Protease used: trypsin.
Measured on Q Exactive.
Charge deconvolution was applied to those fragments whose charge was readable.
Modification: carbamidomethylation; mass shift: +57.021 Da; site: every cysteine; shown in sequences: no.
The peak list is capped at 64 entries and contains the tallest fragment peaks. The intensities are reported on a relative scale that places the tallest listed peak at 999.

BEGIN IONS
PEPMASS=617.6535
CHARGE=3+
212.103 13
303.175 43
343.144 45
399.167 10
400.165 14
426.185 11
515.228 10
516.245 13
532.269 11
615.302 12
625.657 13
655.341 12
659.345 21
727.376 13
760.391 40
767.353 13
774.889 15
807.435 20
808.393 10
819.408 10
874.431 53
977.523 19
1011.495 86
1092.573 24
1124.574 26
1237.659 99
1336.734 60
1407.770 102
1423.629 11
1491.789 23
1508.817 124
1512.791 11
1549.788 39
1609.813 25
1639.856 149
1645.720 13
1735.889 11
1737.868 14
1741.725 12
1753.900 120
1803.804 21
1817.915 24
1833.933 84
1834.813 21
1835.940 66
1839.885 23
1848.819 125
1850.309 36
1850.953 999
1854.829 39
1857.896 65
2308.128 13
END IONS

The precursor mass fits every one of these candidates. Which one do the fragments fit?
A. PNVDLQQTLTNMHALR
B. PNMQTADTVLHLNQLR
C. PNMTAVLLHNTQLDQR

C. The b and y ion matches total 3 for A, 5 for B and 18 for C.

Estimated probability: 0.99
Fragment ions: 212.103 -> b2; 303.175 -> y2; 343.144 -> b3; 426.185 -> b4-H2O; 515.228 -> b5; 659.345 -> y5; 727.376 -> b7; 760.391 -> y6; 774.889 -> b14^2; 874.431 -> y7; 977.523 -> b9; 1011.495 -> y8; 1124.574 -> y9; 1237.659 -> y10; 1336.734 -> y11; 1407.770 -> y12; 1491.789 -> y13-NH3; 1508.817 -> y13; 1639.856 -> y14; 1735.889 -> y15-H2O; 1753.900 -> y15; 1850.953 -> parent